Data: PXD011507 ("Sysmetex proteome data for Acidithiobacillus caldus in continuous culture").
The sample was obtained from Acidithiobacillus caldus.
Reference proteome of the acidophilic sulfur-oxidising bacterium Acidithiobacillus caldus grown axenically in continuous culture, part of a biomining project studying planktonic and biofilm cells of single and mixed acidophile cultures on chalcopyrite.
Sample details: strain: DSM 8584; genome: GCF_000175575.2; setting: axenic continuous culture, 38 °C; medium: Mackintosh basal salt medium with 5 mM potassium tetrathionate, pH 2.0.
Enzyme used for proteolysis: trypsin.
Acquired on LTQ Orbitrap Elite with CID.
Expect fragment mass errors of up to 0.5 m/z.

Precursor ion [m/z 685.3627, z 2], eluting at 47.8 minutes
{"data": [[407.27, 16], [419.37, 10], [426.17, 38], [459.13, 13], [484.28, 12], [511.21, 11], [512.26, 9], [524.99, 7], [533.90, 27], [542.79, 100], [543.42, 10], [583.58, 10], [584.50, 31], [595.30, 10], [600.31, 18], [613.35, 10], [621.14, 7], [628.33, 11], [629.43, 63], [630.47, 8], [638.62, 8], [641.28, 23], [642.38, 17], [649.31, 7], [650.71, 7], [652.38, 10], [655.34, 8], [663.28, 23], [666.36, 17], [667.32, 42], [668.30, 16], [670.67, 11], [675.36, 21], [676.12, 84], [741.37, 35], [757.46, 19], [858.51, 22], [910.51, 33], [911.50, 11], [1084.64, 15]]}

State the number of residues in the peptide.
Its length is 12 residues.

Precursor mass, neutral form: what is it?
1368.711 Da, i.e. (m/z − 1.00728) × 2.

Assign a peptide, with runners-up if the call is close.
LGDPETQPLMLR [very strong, 99%]

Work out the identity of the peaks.
y(3) 419.37, a(5) 484.28, b(5) 512.26, y(9)++ 542.79, b(6)-H2O 595.30, y(10)++ 600.31, b(6) 613.35, y(5) 629.43, y(5) M+1 630.47, prec-H2O++ 676.12, b(7) 741.37, y(6) 757.46, y(7) 858.51, y(9) 1084.64

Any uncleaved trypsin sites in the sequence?
Missed cleavages: none.

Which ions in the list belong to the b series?
b5, b6 and b7.

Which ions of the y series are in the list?
y3, y5, y6, y7, y9 and y10.

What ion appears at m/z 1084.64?
m/z 1084.64, ion y(9), the last 9 residues (PETQPLMLR), charge 1+.